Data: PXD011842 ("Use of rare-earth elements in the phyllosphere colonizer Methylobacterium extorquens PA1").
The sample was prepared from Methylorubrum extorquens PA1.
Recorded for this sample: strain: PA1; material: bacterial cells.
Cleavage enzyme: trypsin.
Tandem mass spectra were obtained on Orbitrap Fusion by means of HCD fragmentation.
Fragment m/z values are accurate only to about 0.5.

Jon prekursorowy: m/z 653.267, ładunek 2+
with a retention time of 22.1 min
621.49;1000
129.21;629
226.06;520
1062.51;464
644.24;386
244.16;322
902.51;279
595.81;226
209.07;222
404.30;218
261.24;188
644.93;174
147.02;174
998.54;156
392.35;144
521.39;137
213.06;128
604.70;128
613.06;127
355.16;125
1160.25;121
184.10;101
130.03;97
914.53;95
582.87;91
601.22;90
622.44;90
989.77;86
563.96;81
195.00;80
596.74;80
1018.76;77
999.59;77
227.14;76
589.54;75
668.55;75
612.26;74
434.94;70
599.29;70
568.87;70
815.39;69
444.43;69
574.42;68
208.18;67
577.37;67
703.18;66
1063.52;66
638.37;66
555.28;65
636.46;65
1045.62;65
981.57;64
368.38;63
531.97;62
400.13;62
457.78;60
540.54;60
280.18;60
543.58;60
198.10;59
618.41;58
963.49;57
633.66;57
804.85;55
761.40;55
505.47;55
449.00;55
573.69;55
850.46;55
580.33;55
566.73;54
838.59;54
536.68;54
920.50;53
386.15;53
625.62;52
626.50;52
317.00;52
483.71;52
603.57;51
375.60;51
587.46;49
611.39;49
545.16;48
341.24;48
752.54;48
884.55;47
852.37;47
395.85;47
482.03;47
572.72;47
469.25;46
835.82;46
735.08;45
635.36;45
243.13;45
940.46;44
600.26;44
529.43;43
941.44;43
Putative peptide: DKC(+57.02)SM(+15.99)FEMNK - near certain
PTMs: carbamidomethylation on C3 and oxidation on M5
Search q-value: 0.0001
Order not shown by the fragments: N9-K10
Peak labels: y1-H2O at 129.21, b2 at 244.16, y2 at 261.24, y3 at 392.35, b3 at 404.30, y4 at 521.39, y9++ at 595.81, b5 at 638.37, parent-H2O++ at 644.24, y6 at 815.39, y7-H2O at 884.55, y7 at 902.51, b7 at 914.53, y8 at 1062.51, y8 13C at 1063.52